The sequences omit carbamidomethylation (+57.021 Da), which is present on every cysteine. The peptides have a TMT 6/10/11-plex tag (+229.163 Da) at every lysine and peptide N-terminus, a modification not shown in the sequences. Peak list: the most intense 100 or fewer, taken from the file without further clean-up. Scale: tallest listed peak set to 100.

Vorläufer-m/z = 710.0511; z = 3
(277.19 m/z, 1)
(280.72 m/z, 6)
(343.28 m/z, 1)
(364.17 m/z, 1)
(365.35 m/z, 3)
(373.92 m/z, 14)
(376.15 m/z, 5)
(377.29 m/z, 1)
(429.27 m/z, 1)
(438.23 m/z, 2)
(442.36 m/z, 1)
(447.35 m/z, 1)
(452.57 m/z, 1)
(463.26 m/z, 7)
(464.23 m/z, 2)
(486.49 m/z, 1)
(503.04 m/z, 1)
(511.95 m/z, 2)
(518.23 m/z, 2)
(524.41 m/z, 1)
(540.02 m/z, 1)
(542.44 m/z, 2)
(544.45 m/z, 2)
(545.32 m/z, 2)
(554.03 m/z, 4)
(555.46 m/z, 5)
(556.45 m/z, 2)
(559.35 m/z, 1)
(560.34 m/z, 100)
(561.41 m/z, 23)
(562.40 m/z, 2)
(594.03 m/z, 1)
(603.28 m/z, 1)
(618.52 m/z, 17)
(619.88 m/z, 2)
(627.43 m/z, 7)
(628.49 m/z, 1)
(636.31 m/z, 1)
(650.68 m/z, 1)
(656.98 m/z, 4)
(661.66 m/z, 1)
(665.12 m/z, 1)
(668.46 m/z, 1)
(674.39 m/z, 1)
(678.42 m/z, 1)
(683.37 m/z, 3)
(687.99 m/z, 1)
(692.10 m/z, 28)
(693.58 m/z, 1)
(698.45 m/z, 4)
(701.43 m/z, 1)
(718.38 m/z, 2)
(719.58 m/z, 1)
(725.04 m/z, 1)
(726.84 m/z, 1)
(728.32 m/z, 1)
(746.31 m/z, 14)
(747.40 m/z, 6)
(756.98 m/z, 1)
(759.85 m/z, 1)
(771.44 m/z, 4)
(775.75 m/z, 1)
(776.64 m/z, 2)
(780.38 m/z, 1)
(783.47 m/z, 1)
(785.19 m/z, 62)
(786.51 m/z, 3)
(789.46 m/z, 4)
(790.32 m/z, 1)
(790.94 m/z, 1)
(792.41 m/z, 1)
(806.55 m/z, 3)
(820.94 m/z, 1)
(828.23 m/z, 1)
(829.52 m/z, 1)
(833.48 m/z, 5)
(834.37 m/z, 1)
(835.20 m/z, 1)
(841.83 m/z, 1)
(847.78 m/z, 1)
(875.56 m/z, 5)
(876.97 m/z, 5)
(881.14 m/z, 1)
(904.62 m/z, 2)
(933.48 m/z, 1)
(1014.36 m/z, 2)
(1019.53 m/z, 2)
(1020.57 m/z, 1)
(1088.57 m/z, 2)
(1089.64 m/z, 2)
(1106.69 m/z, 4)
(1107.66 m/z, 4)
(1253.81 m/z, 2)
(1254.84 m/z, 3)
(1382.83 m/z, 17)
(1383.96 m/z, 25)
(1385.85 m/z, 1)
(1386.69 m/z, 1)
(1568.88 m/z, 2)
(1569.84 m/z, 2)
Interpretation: IVIYADDSFEWPSK
Match probability: 99%
Modifications: only the fixed ones
Formula: C95[13C]8H152N18[15N]2O28
Theoretical neutral mass: 2127.1294 Da
Precursor mass error: +1.0 ppm
Matched intensity: 73%
Cleavages seen: 9 of 13
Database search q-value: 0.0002
Organism: Paratrimastix pyriformis
Order not shown by the fragments: I1-Y4
Ions assigned: {"376.15": "y1", "463.26": "y2", "560.34": "y3", "280.72": "y3^2", "746.31": "y4", "373.92": "y4^2", "875.56": "y5", "718.38": "b4", "789.46": "b5", "1019.53": "b7", "1106.69": "b8", "554.03": "b8^2", "1253.81": "b9", "627.43": "b9^2", "1382.83": "b10", "692.10": "b10^2", "785.19": "b11^2", "833.48": "b12^2", "876.97": "b13^2", "542.44": "y3-H2O", "771.44": "b5-H2O", "1088.57": "b8-H2O", "618.52": "b9-H2O^2", "377.29": "y1 iso1", "464.23": "y2 iso1", "561.41": "y3 iso1", "719.58": "b4 iso1", "747.40": "y4 iso1", "790.32": "b5 iso1", "1020.57": "b7 iso1", "1089.64": "b8-H2O iso1"}

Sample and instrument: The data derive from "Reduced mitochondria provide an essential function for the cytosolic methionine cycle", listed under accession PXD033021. Sample: Paratrimastix pyriformis. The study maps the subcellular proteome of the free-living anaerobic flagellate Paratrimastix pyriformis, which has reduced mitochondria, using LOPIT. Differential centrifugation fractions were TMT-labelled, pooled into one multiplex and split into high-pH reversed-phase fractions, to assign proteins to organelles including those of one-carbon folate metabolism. Proteins were cut into peptides with trypsin. MS instrument: Orbitrap Fusion | fragmentation: CID. Fragment masses are of low resolution, good to about 0.5 m/z.